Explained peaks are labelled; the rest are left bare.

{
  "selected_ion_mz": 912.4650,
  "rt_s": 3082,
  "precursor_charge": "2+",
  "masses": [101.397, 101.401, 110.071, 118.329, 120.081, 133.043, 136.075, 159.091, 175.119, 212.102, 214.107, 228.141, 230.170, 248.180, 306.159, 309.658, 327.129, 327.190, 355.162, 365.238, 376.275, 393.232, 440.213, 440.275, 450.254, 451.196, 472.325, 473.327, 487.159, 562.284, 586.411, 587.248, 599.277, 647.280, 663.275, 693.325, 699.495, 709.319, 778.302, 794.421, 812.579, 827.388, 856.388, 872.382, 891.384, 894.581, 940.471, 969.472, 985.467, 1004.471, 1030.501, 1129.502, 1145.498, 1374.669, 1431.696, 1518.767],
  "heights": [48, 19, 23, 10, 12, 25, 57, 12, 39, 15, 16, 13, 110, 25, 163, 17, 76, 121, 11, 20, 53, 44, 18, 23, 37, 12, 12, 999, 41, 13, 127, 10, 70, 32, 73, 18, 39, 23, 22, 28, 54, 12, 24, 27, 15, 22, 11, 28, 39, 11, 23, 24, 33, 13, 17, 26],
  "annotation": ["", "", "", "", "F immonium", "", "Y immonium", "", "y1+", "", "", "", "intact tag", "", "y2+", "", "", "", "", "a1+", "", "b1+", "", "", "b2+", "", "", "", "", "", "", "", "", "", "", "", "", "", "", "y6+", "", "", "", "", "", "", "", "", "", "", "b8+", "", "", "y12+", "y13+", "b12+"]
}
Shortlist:
#1 [+229.1629]-YGPPAEADLIFDMR	90%
Mods: a TMT 6/10/11-plex tag on the N-terminus; Formula: C80[13C]4H127N18[15N]O24S; Theoretical neutral mass: 1822.9127 Da; Bond coverage: 5 of 13; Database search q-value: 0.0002; Neutral mass: 1822.915 Da; Order not shown by the fragments: P3-D8, L9-D12

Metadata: Sample from Oceanidesulfovibrio marinus. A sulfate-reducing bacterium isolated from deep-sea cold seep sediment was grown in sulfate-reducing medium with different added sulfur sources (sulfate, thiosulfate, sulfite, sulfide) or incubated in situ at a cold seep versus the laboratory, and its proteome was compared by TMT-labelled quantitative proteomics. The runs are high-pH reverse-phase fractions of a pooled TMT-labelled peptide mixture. The sample: run type: fraction series; strain: CS1; material: cells. Cleavage enzyme: trypsin. Acquired on Q Exactive Plus with HCD.